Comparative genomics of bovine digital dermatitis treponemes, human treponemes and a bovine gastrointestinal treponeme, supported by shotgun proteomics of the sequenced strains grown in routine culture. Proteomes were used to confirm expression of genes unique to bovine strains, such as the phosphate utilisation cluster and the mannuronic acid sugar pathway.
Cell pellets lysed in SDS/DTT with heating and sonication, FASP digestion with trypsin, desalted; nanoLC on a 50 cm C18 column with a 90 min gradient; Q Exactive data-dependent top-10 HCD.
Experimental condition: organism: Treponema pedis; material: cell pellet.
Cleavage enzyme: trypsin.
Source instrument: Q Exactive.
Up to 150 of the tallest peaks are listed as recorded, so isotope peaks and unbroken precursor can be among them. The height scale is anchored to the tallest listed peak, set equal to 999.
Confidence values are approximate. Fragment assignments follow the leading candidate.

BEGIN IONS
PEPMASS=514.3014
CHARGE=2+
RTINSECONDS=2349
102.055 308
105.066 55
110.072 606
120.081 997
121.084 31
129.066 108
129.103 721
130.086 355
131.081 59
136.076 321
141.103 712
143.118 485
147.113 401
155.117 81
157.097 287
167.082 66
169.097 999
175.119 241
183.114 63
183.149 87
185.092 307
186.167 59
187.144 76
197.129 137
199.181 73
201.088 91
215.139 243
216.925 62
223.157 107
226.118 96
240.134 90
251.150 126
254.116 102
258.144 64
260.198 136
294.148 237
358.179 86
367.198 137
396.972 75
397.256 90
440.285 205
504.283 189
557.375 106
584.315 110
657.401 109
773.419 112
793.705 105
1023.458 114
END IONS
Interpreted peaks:
Imm-H	110.072
Imm-F	120.081
Imm-F iso1	121.084
y1-H2O	129.103
y1-NH3	130.086
y1	147.113
a2	157.097
b2-H2O	167.082
b2	185.092
b3-H2O	254.116
y2	260.198
y3	397.256
Best hit: SPSVFLHIK (confidence 0.98)
Modifications: none
Calculated monoisotopic mass: 1026.5862 Da
Matched intensity: 39%
Backbone bonds with an ion: 4 of 8
From protein: Biotin carboxyl carrier protein of acetyl-CoA carboxylase (accB, S6A4K0)
Residues: 16-24